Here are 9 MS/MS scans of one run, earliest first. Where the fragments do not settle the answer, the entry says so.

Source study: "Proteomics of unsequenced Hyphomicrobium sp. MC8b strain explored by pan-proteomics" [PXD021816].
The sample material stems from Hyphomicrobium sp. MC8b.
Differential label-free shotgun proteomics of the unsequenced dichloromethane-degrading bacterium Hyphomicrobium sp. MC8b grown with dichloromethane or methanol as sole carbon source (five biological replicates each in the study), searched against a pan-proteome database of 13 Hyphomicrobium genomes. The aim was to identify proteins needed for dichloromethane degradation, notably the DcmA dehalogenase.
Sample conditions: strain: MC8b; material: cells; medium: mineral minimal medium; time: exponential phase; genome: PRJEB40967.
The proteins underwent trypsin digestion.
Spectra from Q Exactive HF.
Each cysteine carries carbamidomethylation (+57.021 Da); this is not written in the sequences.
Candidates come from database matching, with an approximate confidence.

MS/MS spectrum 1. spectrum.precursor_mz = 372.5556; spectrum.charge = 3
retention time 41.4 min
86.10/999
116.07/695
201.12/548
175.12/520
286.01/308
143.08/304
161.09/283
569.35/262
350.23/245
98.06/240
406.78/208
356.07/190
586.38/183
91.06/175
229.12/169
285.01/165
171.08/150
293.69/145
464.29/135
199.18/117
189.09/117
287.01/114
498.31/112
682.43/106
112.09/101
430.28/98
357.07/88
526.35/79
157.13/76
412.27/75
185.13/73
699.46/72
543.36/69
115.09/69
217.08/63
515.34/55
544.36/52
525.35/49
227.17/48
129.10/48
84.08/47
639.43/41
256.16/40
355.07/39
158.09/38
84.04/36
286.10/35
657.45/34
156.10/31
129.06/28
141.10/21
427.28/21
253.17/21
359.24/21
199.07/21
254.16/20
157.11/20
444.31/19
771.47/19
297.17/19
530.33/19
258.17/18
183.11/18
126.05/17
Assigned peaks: no assignments
First choice: unknown

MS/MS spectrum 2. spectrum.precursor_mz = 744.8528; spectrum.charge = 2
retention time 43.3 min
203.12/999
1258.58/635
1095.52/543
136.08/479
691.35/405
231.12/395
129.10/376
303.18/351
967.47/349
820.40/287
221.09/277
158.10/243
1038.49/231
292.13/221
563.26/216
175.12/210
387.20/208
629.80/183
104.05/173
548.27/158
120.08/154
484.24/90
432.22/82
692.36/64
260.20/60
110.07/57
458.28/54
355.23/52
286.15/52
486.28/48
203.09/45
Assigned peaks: no assignments
First choice: none found

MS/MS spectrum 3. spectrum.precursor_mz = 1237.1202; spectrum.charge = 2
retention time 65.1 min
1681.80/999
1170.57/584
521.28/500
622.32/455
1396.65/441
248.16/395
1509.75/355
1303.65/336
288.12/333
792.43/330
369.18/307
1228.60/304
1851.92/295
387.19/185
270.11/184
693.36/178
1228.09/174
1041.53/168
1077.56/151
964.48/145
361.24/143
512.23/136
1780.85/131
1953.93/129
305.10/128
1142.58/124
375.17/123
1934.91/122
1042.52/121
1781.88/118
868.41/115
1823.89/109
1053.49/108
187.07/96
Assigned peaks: [(187.07, "b2 +GE"), (288.12, "b3 +T"), (387.19, "b4 +V"), (1041.53, "b10"), (1170.57, "b11 +E"), (1396.65, "b13 +PE"), (1509.75, "b14 +I"), (1681.80, "b16 +GD"), (1780.85, "b17 +V"), (1851.92, "b18 +A"), (270.11, "b3-H2O"), (369.18, "b4-H2O"), (868.41, "b9-NH3"), (1142.58, "a11"), (512.23, "PEIGD internal")]
First choice: GETVIENAAREPEIGDVALCLSK selected as M+2 [90%]

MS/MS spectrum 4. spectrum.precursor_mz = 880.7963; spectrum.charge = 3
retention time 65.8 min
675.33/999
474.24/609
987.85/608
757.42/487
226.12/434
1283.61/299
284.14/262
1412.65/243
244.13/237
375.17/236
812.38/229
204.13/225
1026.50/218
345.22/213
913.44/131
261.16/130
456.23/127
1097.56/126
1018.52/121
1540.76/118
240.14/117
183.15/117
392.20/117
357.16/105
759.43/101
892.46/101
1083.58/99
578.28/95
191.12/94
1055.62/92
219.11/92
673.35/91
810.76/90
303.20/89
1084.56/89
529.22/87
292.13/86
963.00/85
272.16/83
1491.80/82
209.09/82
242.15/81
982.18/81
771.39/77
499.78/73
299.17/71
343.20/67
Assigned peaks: [(261.16, "y2 +NK"), (392.20, "y3 +M"), (578.28, "y4 +W"), (675.33, "y5 +P"), (812.38, "y6 +H"), (913.44, "y7 +T"), (1026.50, "y8 +I"), (1097.56, "y9 +A"), (1283.61, "y11 +GE"), (1412.65, "y12 +E"), (1540.76, "y13 +K"), (963.00, "y17++"), (1083.58, "y19++ +LQ"), (375.17, "b3 +MDK"), (474.24, "b4 +V"), (244.13, "y2-NH3"), (1018.52, "y18-NH3++"), (357.16, "b3-H2O"), (456.23, "b4-H2O"), (242.15, "LQ internal"), (272.16, "TLG internal"), (284.14, "PW internal"), (343.20, "DKV internal"), (529.22, "PWMN internal")]
First choice: MDKVLQTLGLKEGEAITHPWMNK selected as M+1 [99%]

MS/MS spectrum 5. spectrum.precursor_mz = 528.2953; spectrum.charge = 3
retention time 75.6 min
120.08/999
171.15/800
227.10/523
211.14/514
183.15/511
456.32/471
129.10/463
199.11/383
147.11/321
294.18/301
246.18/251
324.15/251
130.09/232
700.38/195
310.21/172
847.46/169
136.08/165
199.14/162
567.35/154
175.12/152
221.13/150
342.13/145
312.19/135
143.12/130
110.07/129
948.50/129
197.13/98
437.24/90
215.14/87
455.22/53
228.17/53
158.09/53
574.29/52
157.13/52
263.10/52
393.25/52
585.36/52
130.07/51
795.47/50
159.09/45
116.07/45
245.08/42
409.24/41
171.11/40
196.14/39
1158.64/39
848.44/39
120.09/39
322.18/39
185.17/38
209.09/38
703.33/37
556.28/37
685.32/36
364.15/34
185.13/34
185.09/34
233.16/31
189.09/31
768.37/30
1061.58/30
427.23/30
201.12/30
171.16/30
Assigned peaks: no assignments
First choice: no confident match

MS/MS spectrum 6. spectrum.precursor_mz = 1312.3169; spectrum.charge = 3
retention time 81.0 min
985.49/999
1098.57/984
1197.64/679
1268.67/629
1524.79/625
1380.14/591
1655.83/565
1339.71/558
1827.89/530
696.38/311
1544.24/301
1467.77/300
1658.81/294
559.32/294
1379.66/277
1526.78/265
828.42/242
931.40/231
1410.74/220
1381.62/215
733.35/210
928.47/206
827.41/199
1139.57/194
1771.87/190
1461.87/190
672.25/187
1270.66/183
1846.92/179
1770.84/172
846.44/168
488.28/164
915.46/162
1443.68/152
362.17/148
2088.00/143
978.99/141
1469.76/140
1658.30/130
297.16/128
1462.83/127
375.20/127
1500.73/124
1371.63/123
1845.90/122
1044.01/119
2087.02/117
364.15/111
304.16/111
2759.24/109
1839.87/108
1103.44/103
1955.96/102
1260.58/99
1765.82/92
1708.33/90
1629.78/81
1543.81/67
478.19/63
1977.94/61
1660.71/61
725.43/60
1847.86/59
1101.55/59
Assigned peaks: [(304.16, "y2 +ER"), (375.20, "y3 +A"), (488.28, "y4 +L"), (559.32, "y5 +A"), (696.38, "y6 +H"), (827.41, "y7 +M"), (928.47, "y8 +T"), (985.49, "y9 +G"), (1098.57, "y10 +I"), (1197.64, "y11 +V"), (1268.67, "y12 +A"), (1339.71, "y13 +A"), (1410.74, "y14 +A"), (1467.77, "y15 +G"), (1524.79, "y16 +G"), (1655.83, "y17 +M"), (828.42, "y17++"), (1827.89, "y19 +GD"), (1955.96, "y20 +K"), (2087.02, "y21 +M"), (1044.01, "y21++"), (1443.68, "y29++"), (733.35, "b8"), (846.44, "b9 +I"), (1845.90, "b19"), (915.46, "b10-H2O"), (2088.00, "b21-NH3"), (1544.24, "b33-H2O++"), (297.16, "PAAG internal"), (362.17, "VFD internal"), (364.15, "FDT internal")]
First choice: GVVFDTGGISIKPAAGMEDMKGDMGGAAAVIGTMHALAER selected as M+3 [99%]

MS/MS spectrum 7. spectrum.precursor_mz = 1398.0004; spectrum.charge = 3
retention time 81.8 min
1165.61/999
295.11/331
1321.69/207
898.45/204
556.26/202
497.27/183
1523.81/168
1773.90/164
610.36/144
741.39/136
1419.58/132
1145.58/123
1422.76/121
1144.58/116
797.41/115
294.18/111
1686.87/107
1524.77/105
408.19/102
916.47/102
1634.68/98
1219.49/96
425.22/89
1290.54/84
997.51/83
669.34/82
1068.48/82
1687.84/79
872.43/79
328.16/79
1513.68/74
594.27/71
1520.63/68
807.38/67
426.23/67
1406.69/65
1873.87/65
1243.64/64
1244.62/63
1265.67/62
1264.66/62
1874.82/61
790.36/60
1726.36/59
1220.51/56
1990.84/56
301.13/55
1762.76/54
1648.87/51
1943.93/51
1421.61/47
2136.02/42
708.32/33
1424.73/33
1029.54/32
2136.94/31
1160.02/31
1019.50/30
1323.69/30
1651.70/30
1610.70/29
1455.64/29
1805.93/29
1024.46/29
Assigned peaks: [(294.18, "y2 +FK"), (425.22, "y3 +M"), (556.26, "y4 +M"), (669.34, "y5 +I"), (797.41, "y7 +GA"), (898.45, "y8 +T"), (997.51, "y9 +V"), (1165.61, "y11 +PA"), (1264.66, "y12 +V"), (1321.69, "y13 +G"), (1422.76, "y14 +T"), (1523.81, "y15 +T"), (1686.87, "y16 +Y"), (1773.90, "y17 +S"), (295.11, "b2 +YM"), (408.19, "b3 +I"), (594.27, "b4 +W"), (708.32, "b5 +N"), (807.38, "b6 +V"), (1219.49, "b9 +CDH"), (1290.54, "b10 +A"), (1419.58, "b11 +E"), (1520.63, "b12 +T"), (1634.68, "b13 +N"), (1762.76, "b14 +K"), (1990.84, "b16 +EV"), (1024.46, "b17++ +G"), (1160.02, "b20++ +AQ[Deamidated]A"), (1513.68, "b27++"), (790.36, "b6-NH3"), (1874.82, "b15-NH3"), (1455.64, "b26-NH3++"), (301.13, "WN internal"), (497.27, "PAVTGA internal"), (1265.67, "y12 13C")]
First choice: YMIWNVCDHAETNKEVGAQ[Deamidated]AVSYTTGVPAVTGAIMMFK selected as M+1 [50%] or YMIWNVCDHAETNKEVGAQAVSYTTGVPAVTGAIMMFK selected as M+2 [40%]

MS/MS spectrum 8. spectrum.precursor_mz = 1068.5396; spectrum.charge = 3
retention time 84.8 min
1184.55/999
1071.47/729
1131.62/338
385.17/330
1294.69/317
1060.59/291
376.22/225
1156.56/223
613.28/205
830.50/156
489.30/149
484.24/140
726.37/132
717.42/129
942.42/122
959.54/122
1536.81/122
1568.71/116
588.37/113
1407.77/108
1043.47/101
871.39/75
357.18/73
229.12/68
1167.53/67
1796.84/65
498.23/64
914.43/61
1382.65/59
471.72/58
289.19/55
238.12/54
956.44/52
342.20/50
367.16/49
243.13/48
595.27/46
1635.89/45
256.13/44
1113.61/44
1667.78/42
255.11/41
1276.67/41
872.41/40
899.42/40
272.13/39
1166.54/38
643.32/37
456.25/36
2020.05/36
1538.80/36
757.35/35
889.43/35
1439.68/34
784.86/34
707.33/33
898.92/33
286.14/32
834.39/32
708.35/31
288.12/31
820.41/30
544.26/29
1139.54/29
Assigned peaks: [(289.19, "y3 +AAK"), (376.22, "y4 +S"), (489.30, "y5 +L"), (588.37, "y6 +V"), (717.42, "y7 +E"), (830.50, "y8 +I"), (959.54, "y9 +E"), (1060.59, "y10 +T"), (1131.62, "y11 +A"), (1294.69, "y12 +Y"), (1407.77, "y13 +L"), (1536.81, "y14 +E"), (272.13, "b2 +DR"), (757.35, "b7"), (871.39, "b8 +N"), (1667.78, "b16"), (834.39, "b16++"), (1796.84, "b17 +E"), (898.92, "b17++"), (1113.61, "y11-H2O"), (1276.67, "y12-H2O"), (255.11, "b2-NH3"), (238.12, "PTG-H2O internal"), (256.13, "PTG internal"), (288.12, "TGE internal"), (342.20, "IEV internal"), (385.17, "PTGE internal"), (899.42, "b17++ 13C")]
First choice: DRP[Oxidation]DGTVNGELPTGEIELYATEIEVLSAAK [70%] or anything else [30%]

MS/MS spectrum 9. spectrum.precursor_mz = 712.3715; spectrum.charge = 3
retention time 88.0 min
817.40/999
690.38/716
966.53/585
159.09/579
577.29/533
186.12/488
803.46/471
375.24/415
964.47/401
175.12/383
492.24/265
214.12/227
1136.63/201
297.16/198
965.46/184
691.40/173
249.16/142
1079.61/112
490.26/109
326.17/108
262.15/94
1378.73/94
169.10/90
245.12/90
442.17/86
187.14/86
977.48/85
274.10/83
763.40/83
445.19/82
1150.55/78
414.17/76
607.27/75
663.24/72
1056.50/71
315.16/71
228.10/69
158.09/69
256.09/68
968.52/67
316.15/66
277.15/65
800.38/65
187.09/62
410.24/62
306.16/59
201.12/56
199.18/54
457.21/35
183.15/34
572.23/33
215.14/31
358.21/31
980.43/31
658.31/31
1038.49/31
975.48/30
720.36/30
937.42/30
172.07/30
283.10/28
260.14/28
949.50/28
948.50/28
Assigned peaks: no assignments
First choice: unassigned